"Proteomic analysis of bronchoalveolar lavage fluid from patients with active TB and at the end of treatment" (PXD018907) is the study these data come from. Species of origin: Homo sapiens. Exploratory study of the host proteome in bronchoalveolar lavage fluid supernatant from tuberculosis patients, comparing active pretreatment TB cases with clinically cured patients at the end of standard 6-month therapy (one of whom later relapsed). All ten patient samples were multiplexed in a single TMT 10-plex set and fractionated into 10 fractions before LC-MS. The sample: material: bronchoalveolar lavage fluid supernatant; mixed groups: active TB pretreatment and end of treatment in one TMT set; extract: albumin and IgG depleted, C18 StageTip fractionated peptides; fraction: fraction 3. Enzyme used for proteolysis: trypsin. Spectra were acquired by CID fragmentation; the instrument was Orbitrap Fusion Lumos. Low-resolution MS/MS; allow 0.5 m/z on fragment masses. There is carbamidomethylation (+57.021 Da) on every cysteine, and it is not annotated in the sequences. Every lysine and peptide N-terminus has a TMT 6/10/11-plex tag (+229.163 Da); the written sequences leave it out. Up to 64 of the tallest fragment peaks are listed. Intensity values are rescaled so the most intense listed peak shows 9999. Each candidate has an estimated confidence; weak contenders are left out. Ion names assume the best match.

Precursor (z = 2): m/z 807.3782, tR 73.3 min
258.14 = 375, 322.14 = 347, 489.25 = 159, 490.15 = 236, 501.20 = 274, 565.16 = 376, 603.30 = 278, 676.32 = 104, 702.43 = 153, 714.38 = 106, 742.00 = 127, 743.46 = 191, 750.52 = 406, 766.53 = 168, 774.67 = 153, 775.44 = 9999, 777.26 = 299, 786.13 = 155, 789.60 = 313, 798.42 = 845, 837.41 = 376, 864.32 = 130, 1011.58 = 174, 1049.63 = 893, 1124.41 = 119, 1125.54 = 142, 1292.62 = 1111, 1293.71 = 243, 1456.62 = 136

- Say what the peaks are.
  322.14 y2 | 490.15 b2 | 565.16 y4 | 603.30 b3 | 750.52 b4 | 777.26 y6 | 798.42 prec-H2O++ | 837.41 b5 | 1049.63 b7 | 1292.62 b9 | 1293.71 b9 isotope

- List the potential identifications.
  MELFSPDQDM(ox)R [0.99]

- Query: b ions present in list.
  b2, b3, b4, b5, b7 and b9.